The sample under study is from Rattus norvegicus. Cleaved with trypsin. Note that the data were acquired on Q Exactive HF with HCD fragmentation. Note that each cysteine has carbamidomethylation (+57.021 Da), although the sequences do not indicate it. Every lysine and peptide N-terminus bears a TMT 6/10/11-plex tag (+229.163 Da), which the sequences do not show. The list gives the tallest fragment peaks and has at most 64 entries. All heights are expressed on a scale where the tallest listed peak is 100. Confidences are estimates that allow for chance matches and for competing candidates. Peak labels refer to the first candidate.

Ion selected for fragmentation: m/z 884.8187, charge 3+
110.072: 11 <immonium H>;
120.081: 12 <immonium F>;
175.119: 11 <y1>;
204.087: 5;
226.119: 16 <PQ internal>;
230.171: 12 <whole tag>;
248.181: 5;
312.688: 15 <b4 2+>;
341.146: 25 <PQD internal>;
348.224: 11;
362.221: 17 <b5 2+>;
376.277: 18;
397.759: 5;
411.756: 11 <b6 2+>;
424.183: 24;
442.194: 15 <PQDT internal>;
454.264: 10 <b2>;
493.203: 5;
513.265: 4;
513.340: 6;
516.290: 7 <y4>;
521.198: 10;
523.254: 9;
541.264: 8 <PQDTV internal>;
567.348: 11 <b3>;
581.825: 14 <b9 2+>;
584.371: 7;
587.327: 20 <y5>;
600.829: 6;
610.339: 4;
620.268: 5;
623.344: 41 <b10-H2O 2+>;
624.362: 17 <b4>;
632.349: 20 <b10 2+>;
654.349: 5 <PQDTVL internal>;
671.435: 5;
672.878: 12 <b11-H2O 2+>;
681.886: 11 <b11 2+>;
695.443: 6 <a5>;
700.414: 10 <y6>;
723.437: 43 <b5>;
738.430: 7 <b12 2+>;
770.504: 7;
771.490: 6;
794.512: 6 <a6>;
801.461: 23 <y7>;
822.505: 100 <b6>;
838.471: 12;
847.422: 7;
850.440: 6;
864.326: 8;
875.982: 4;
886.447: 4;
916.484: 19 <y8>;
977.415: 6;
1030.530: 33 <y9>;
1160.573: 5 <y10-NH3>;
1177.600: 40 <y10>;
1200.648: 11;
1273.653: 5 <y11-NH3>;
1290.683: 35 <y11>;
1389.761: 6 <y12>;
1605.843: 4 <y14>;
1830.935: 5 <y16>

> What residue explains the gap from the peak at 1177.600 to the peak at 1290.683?
The residue mass of leucine or isoleucine (L/I) is 113.084, which matches the gap of 113.083.

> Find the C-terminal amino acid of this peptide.
R, that is, arginine.

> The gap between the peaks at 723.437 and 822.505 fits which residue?
The residue matching the gap of 99.068 is valine (V), residue mass 99.068.

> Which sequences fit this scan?
SHIGVVPQDTVLFNDTIANNIR (high, 99%)

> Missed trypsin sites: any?
No missed sites.